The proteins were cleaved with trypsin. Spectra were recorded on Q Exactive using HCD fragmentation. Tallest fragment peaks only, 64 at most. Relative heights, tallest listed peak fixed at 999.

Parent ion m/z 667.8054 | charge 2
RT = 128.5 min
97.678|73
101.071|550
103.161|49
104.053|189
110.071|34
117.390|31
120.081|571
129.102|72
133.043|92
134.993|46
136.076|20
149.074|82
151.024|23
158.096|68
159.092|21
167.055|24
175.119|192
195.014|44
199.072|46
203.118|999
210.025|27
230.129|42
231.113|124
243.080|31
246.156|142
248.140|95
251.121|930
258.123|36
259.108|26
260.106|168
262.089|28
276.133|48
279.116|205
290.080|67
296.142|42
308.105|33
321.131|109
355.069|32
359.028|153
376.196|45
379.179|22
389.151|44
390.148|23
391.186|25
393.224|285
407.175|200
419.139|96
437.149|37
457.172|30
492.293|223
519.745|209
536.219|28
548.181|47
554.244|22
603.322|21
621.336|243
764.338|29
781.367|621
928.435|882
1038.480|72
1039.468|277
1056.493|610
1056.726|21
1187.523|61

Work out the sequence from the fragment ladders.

Precursor at m/z 667.8054 and 2+, hence neutral mass 1333.596 Da.

y fragments, read from the C-terminus, starting with one water and one proton (19.018):
y1 175.119: +156.101 = R
y2 246.156: +71.037 = A
y3 393.224: +147.068 = F
y4 492.293: +99.069 = V
y5 621.336: +129.043 = E
y6 781.367: +160.031 = C(+57.02)
y7 928.435: +147.068 = F
y8 1056.493: +128.058 = Q
y9 1187.523: +131.030 = M
Delta (MH+ - last y): 147.08 = F

b series from the N-terminal end, starting value H+ (1.007):
b2 279.116: +278.109 = possibly D + Y, or F + M
b3 407.175: +128.059 = Q
b4 554.244: +147.069 = F

The matched sequence, FMQFC[Carbamidomethyl]EVFAR, has a theoretical mass of 1333.595 Da.

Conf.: 99%
Fragment ions: 251.12 [a2], 928.44 [y7], 781.37 [y6], 1056.49 [y8], 120.08 [immonium F], 101.07 [immonium Q], 393.22 [y3], 1039.47 [y8-NH3], 621.34 [y5], 492.29 [y4], 519.75 [y8-H2O^2+], 279.12 [b2], 407.18 [b3], 175.12 [y1], 104.05 [immonium M], 260.11 [int(MQ)], 246.16 [y2], 419.14 [int(FC[Carbamidomethyl]E-H2O)], 248.14 [int(QF-CO)], 133.04 [immonium C(cam)], 1038.48 [y8-H2O], 290.08 [int(C[Carbamidomethyl]E)], 1187.52 [y9], 276.13 [int(QF)], 376.20 [y3-NH3], 389.15 [int(C[Carbamidomethyl]EV)], 437.15 [int(FC[Carbamidomethyl]E)], 308.11 [int(FC[Carbamidomethyl])], 764.34 [y6-NH3], 536.22 [int(FC[Carbamidomethyl]EV)], 391.19 [y6^2+], 390.15 [b3-NH3], 379.18 [a3], 554.24 [b4], 603.32 [y5-H2O]